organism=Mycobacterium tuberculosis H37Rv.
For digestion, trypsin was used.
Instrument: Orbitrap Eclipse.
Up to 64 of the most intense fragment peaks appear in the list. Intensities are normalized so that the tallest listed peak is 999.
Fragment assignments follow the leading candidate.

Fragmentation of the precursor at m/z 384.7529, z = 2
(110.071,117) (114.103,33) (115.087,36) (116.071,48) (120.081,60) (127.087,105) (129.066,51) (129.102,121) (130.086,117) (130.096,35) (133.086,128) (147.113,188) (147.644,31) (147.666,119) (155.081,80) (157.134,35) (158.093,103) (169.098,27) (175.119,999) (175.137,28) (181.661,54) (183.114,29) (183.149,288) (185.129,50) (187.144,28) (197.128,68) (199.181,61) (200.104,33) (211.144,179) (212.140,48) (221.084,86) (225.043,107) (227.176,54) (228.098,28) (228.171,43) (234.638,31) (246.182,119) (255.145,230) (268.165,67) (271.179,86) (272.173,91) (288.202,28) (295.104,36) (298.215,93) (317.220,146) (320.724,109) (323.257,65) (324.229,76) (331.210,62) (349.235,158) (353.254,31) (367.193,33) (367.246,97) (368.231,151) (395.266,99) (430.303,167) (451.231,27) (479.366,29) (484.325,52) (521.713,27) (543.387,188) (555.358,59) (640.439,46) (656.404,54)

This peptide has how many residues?
Number of residues: 8.

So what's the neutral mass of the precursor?
767.491 Da = 2 × (m/z − 1.00728).

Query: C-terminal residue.
Lysine, K.

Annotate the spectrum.
147.113 is y1+ +K | 246.182 is y2+ +V | 317.220 is y3+ +A | 430.303 is y4+ +I | 543.387 is y5+ +L | 640.439 is y6+ +P | 320.724 is y6++ | 349.235 is y7++ +G | 129.066 is b2+ +AG | 129.102 is y1-H2O+ | 130.086 is y1-NH3+ | 228.171 is y2-H2O+ | 268.165 is internal-GPL | 298.215 is internal-LIA | 324.229 is internal-PLI | 395.266 is internal-PLIA

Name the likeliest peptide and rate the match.
AGPLIAVK
How sure: 0.99

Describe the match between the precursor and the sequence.
Compared with the calculated m/z (384.7525), the error amounts to +0.9 ppm.

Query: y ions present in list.
y1, y2, y3, y4, y5, y6 and y7.

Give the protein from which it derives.
KsdD-like steroid dehydrogenase Rv0785 (Rv0785, P71838), residues 484 to 491.